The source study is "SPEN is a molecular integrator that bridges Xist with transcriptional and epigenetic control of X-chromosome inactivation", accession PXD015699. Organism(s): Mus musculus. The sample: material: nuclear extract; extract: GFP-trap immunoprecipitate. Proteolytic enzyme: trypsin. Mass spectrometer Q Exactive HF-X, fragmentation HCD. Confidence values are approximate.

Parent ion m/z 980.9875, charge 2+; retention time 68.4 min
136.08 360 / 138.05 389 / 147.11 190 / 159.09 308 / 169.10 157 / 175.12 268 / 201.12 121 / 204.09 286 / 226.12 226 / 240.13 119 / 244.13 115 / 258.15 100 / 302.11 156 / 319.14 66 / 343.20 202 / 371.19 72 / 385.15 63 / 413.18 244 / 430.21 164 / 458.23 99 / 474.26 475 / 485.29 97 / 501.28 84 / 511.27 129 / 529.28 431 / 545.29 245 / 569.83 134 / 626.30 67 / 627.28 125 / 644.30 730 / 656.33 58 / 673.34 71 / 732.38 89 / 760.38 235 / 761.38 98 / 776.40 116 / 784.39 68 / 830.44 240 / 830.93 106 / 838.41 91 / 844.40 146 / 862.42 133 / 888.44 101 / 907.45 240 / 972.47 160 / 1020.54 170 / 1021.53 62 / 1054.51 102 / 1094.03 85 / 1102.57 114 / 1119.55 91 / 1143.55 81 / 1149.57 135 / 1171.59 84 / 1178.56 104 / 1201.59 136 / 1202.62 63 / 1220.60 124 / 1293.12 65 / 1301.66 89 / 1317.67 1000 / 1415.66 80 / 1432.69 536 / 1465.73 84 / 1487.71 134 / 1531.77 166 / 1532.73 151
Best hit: WDKVDPAELFSQAPTEK
Assignment confidence: secure
Modifications: none
Molecular formula: C89H133N21O29
Monoisotopic mass: 1959.9578 Da
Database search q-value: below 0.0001
Organism: Mus musculus
Observed mass: 1959.960 Da
Order not fixed by the main ion series: W1-D2, S11-Q12, P14-E16
Fragment annotation:
147.11: y1
474.26: y4
545.29: y5
760.38: y7
907.45: y8
1020.54: y9
1149.57: y10
1220.60: y11
1317.67: y12
1432.69: y13
1531.77: y14
830.44: y15(2+)
302.11: b2
430.21: b3
529.28: b4
644.30: b5
1054.51: b9
1201.59: b10
1487.71: b13
258.15: y2-18
656.33: y6-17
1202.62: y11-18
1415.66: y13-17
413.18: b3-17
511.27: b4-18
626.30: b5-18
627.28: b5-17
784.39: b14-17(2+)
501.28: a4
972.47: parent-17(2+)
169.10: int PA
244.13: int DK
343.20: int DKV
458.23: int DKVD
159.09: immonium W